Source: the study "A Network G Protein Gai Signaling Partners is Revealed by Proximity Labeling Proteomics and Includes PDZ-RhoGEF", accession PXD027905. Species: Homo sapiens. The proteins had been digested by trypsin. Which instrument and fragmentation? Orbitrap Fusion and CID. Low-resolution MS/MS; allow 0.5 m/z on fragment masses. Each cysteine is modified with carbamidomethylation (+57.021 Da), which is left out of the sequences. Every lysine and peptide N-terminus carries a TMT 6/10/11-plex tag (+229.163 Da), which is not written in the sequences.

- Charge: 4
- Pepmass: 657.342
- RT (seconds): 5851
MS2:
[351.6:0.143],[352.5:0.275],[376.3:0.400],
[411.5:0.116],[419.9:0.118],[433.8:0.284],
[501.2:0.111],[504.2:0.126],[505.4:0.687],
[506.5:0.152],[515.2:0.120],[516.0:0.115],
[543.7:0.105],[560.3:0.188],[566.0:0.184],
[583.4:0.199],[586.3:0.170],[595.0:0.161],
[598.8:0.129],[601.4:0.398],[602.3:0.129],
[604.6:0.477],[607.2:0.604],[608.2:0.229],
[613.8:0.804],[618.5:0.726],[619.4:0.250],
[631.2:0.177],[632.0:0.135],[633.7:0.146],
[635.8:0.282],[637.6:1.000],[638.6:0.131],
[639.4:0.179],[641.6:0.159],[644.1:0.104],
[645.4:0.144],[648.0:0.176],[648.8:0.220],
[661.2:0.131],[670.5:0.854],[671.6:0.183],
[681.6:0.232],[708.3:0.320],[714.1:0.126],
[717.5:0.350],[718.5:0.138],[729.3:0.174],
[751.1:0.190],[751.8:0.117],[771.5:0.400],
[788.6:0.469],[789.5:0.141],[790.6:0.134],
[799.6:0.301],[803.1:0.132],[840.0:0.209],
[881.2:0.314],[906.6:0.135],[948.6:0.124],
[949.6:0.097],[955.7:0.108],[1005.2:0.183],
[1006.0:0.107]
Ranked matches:
1. ENQQHYGDLLNHCAVLEK: 0.99
Modified residues: only the fixed ones; Formula: C108[13C]8H182N30[15N]2O35S; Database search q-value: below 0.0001; Taxon: Homo sapiens; Order taken from the database: E1-H5, G7-H12
Ions assigned:
- 376.3: y1
- 433.8: b5++
- 505.4: y2
- 506.5: y2 iso1
- 583.4: b3-H2O
- 601.4: b3 or b8++
- 613.8: b13+++
- 618.5: y3
- 619.4: y3 iso1
- 637.6: b14+++
- 708.3: b16+++
- 717.5: y4
- 718.5: y4 iso1
- 788.6: y5
- 789.5: y5 iso1
- 799.6: y12++
- 840.0: b12++
- 881.2: y13++
- 948.6: y6
- 955.7: b14++